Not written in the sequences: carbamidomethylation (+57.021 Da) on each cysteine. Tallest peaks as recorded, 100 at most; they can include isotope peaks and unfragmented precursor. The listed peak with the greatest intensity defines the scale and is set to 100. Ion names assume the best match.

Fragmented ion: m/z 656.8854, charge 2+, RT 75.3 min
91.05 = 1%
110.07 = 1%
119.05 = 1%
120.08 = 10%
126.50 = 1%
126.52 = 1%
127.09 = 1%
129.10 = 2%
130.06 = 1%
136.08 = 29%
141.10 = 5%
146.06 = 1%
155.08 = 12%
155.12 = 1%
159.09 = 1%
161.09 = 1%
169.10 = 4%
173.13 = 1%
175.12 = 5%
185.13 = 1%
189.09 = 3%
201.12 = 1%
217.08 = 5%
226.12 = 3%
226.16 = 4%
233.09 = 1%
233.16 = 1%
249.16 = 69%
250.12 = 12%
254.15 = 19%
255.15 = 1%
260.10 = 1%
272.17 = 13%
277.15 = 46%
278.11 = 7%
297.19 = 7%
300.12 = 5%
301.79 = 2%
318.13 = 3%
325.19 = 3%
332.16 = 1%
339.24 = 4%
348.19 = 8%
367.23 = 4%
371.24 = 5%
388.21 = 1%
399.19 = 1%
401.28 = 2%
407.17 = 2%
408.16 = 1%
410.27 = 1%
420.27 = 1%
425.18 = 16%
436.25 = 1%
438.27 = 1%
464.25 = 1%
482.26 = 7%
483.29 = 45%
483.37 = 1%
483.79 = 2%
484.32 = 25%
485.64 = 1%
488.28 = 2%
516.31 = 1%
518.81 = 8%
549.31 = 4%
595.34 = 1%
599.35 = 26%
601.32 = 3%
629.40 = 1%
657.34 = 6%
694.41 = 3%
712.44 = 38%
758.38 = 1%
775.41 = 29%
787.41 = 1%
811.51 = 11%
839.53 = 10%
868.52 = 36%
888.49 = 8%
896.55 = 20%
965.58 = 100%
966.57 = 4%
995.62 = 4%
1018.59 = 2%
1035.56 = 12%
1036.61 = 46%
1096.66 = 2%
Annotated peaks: 175.12 (y1 +R), 272.17 (y2 +P), 371.24 (y3 +V), 484.32 (y4 +L), 599.35 (y5 +D), 712.44 (y6 +L), 811.51 (y7 +V), 868.52 (y8 +G), 965.58 (y9 +P), 483.29 (y9²⁺), 1036.61 (y10 +A), 518.81 (y10²⁺), 277.15 (b2 +YI), 348.19 (b3 +A), 255.15 (y2-NH3), 249.16 (a2), 127.09 (int PG-CO), 141.10 (int AP-CO), 155.08 (int PG), 169.10 (int AP), 185.13 (int IA), 226.12 (int APG), 254.15 (int PGV), 325.19 (int APGV), 367.23 (int PGVL), 482.26 (int PGVLD), 595.34 (int PGVLDL), 136.08 (imm Y), 483.79 (y9²⁺ iso1)
Sequence: YIAPGVLDLVPR, probability 99%
Modifications: none
Elemental formula: C62H101N15O16
Theoretical neutral mass: 1311.7551 Da
Matched intensity: 72%
Protein's organism: Sordaria macrospora
Observed mass: 1311.756 Da
Probable co-eluting peptide: SETVGPLIDILR (2+, m/z 656.88): 217.08 (b2), 318.13 (b3), 401.28 (y3), 516.31 (y4), 629.40 (y5), 839.53 (y7), 896.55 (y8), 995.62 (y9)

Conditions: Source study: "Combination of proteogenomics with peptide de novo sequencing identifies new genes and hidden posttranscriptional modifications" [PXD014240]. Sampled organism(s): Sordaria macrospora. The sample: strain: R19027 (wild type); genotype: wild type; genome: PRJNA391581; material: mycelium; time: 7 days; medium: BMM liquid medium; method: trypsin digestion, pH 8. Digest: trypsin.